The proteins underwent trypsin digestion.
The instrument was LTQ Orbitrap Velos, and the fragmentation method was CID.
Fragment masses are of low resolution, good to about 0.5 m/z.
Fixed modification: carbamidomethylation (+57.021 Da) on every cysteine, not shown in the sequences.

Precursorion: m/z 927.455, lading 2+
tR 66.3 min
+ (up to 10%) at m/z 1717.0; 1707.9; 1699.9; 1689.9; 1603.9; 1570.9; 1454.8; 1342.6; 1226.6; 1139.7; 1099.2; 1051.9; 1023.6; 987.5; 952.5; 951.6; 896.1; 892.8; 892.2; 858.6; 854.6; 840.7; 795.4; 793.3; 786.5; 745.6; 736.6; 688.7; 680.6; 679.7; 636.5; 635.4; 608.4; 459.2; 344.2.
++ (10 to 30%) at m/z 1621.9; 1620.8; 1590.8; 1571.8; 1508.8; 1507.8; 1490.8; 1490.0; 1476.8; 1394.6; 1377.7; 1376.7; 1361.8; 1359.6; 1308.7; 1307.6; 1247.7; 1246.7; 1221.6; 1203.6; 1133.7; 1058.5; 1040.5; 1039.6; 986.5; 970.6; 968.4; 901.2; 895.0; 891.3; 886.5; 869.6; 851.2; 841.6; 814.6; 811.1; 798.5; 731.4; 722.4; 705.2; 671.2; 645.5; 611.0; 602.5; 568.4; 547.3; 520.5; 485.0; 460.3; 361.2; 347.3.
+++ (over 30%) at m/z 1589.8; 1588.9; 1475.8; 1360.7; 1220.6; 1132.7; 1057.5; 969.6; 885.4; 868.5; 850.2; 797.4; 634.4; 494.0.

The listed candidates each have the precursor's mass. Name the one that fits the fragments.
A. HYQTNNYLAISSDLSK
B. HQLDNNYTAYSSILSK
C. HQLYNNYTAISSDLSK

Option: B; peptide: HQLDNNYTAYSSILSK. Count the b and y ions that match: 9 for A, 31 for B and 11 for C.

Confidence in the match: secure, 99%
Ions assigned: y3 347.3, b3-H2O 361.2, y4 460.3, b8^2 494.0, y5 547.3, b5 608.4, y6 634.4, y6 M+1 635.4, b6 722.4, y7 797.4, y7 M+1 798.5, y15-H2O^2 850.2, b15^2 854.6, y8 868.5, y8 M+1 869.6, b7 885.4, b7 M+1 886.5, y9-H2O 951.6, b8-H2O 968.4, y9 969.6, y9 M+1 970.6, b8 986.5, b8 M+1 987.5, b9-H2O 1039.6, b9-NH3 1040.5, b9 1057.5, b9 M+1 1058.5, y10 1132.7, y10 M+1 1133.7, b10-NH3 1203.6, b10 1220.6, b10 M+1 1221.6, y11 1246.7, y11 M+1 1247.7, b11 1307.6, b11 M+1 1308.7, y12-H2O 1342.6, y12 1360.7, y12 M+1 1361.8, b12-H2O 1376.7, b12-H2O M+1 1377.7, b12 1394.6, y13 1475.8, y13 M+1 1476.8, b13 1507.8, b13 M+1 1508.8, y14-H2O 1570.9, y14-NH3 1571.8, y14 1588.9, y14 M+1 1589.8, b14-NH3 1603.9, b14 1620.8, b14 M+1 1621.9, b15-H2O 1689.9, y15-NH3 1699.9, b15 1707.9, y15 1717.0